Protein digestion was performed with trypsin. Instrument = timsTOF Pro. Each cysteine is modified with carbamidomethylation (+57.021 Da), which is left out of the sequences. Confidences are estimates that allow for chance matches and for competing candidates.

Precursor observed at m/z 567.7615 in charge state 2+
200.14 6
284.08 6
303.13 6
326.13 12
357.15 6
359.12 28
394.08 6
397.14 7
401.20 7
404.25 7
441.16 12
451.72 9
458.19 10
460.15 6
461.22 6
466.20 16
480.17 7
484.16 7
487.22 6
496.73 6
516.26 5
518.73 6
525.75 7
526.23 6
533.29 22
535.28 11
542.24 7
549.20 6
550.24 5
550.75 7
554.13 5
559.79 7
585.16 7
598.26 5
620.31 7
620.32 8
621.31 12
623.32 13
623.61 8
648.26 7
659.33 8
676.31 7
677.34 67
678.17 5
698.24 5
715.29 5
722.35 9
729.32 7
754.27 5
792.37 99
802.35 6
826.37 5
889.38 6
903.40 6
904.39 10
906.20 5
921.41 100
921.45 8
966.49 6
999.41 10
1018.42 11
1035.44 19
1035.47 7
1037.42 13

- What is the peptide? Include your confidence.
  VNEDGSMNLR (confidence 99%)

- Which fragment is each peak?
  b3-NH3 326.13 | internal-NED 359.12 | b4-NH3 441.16 | b4 458.19 | y4-NH3 516.26 | y4 533.29 | y5 620.32 | y6-H2O 659.33 | y6 677.34 | y7 792.37 | y8-H2O 903.40 | y8-NH3 904.39 | y8 921.41 | y9-NH3 1018.42 | y9 1035.44

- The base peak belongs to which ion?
  It is y8 at m/z 921.41: the last 8 residues (EDGSMNLR), charge 1+.